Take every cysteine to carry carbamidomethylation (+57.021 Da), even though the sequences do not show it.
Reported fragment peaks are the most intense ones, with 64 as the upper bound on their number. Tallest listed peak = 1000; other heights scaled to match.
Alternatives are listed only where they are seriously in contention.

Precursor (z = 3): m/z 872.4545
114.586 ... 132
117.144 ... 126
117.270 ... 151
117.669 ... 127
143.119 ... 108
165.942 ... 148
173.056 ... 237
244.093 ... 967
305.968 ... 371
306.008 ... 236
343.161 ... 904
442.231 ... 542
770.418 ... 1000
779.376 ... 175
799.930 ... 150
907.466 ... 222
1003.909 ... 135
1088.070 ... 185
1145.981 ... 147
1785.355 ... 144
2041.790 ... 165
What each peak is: 770.418 y(6) | 907.466 y(7) | 173.056 b(1) | 244.093 b(2) | 343.161 b(3) | 442.231 b(4)
Putative peptide: (carb)-EAVVALNDVLDEGLNLHPLQEQR
Est. probability: 0.40
Competing matches: none of these 0.60
Measured neutral mass: 2614.342 Da

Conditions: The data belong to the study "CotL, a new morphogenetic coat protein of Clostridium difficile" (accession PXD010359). The origin of the sample is Clostridioides difficile 630. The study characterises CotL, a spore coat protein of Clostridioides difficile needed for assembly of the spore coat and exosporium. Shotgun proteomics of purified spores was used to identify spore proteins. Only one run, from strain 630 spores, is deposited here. Sample details: strain: 630; material: spores; extract: total spore proteins, urea 8 M. Protein digestion was performed with trypsin. The peptide ions were fragmented by HCD; the mass spectrometer was Q Exactive HF.